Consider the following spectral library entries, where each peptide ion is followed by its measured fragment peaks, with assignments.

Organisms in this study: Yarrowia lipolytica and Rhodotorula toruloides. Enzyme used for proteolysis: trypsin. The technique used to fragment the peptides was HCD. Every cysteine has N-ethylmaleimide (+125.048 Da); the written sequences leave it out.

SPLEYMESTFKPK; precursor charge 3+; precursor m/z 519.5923
113.070 9
120.080 21 imm. F
129.102 43 y1-18
130.086 7 y1-17
136.075 14 imm. Y
147.113 11 y1
157.097 71 a2
161.074 8
178.318 26
183.149 13 int(PL-28)
185.092 42 b2
189.086 8 int(ST)
211.144 9 int(PL)
215.139 14 int(LE-28)
221.128 7
226.155 10 y2-18
243.134 20 int(LE)
244.166 55 y2
260.168 7 y4^2+
261.090 11 int(ME)
265.119 10 int(EY-28)
267.116 12
276.170 13 int(FK)
293.114 9 int(EY)
298.177 16 b3
310.693 19 y5^2+
340.189 15 int(PLE)
354.208 34 y6^2+
372.261 15 y3
406.199 14 int(LEY)
409.725 14 y7-18^2+
418.731 8 y7^2+
424.154 9 int(EYM)
427.221 32 b4
478.578 16
484.253 11 y8^2+
484.581 16
484.748 8
490.585 100 y12^3+
503.249 18 int(PLEY)
507.587 18
513.594 25 parent-18^3+
562.291 11 a5
565.783 47 y9^2+
572.272 9 b5-18
590.285 59 b5
620.379 52 y5
621.299 26 y10-18^2+
630.305 43 y10^2+
634.294 10 int(PLEYM)
654.364 15
686.848 91 y11^2+
703.316 9 b6-18
707.411 96 y6
721.327 36 b6
722.450 12
735.370 24 y12^2+
818.445 10 y7-18
836.455 60 y7
850.363 16 b7
850.514 9
919.393 9 b8-18
967.496 22 y8
1130.557 16 y9
Confidence: high, 99%